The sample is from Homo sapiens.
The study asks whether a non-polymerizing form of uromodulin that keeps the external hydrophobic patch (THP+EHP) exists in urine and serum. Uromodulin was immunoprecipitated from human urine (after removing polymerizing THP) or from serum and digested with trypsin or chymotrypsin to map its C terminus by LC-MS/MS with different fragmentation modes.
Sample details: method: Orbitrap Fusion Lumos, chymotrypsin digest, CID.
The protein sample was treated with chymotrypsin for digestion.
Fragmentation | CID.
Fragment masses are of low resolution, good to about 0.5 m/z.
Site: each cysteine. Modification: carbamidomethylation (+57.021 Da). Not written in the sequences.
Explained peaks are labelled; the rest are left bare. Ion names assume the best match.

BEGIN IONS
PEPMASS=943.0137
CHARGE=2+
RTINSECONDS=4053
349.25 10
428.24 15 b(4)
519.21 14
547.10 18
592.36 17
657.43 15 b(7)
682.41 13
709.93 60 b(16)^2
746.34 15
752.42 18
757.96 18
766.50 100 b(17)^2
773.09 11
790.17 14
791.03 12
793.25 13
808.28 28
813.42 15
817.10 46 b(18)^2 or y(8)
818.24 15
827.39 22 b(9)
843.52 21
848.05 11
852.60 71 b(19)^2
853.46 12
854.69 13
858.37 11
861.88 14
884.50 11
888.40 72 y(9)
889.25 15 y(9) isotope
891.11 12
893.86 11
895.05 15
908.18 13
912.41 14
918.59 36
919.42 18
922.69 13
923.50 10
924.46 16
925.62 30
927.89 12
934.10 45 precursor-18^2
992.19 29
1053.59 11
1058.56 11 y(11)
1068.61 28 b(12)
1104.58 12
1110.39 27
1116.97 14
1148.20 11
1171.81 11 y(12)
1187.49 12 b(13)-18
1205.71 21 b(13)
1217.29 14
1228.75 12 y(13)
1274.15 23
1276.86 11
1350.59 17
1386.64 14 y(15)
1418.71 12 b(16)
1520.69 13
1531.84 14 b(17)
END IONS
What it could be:
1) LGEKASAGLLGAHAAAITAY, almost certain
Chemical formula: C84H137N23O26; Measured neutral mass: 1884.013 Da